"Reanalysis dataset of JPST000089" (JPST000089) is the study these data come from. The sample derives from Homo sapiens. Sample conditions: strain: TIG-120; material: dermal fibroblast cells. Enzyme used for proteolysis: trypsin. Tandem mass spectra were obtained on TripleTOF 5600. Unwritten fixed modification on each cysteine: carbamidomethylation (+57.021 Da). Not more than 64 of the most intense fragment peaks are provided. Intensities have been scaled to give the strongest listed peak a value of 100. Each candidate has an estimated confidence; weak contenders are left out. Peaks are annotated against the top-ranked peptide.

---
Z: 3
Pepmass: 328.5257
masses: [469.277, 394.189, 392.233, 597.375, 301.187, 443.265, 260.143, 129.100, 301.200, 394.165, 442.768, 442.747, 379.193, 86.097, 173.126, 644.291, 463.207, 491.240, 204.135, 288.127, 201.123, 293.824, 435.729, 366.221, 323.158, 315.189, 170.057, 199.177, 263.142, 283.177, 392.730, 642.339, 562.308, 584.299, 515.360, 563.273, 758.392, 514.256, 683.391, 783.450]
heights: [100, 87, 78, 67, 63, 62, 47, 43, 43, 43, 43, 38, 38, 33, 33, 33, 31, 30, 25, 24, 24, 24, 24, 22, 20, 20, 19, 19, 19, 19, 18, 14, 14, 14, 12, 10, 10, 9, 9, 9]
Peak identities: y2 = 204.135, y3 = 301.187, y5 = 469.277, y6 = 597.375, y7 = 783.450, y7^2 = 392.233, y8^2 = 442.747, b2 = 201.123, b6 = 683.391, y3-H2O = 283.177, a2 = 173.126
Best match: VTWKPAPGK
ID confidence: 99%
PTMs: none; Elemental formula: C47H74N12O11; Calculated mass: 982.5600 Da; Protein's organism: Homo sapiens; Measured neutral mass: 982.555 Da